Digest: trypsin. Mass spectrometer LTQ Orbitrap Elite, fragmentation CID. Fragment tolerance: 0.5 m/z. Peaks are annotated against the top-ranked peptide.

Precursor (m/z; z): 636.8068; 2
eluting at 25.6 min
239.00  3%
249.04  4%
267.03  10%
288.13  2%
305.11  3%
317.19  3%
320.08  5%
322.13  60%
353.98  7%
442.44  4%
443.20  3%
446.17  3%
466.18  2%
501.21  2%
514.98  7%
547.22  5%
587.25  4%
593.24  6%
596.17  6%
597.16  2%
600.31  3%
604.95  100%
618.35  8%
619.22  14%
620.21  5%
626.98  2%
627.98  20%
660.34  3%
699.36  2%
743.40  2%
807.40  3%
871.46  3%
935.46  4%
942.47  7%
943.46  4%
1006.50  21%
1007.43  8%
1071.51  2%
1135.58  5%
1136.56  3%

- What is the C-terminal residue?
  The residue is arginine (R).

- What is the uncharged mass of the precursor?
  The neutral mass is 1271.599 Da, from (m/z − 1.00728) × 2.

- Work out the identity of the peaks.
  1006.50: y9, 627.98: precursor-H2O²⁺, 267.03: b2, 1007.43: y9 iso1, 596.17: b5-NH3, 1135.58: y10, 320.08: b3-H2O, 547.22: y5, 935.46: y8, 249.04: b2-H2O, 807.40: y7, 660.34: y6, 446.17: y4, 317.19: y3, 1136.56: y10 iso1, 466.18: b4, 597.16: b5-NH3 iso1

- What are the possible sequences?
  HEAQM(+15.99)LTEAAR
Confidence: firm

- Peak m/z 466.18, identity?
  m/z 466.18 corresponds to b4, i.e. the first 4 residues (HEAQ), charge 1+.

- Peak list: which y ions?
  y3, y4, y5, y6, y7, y8, y9 and y10.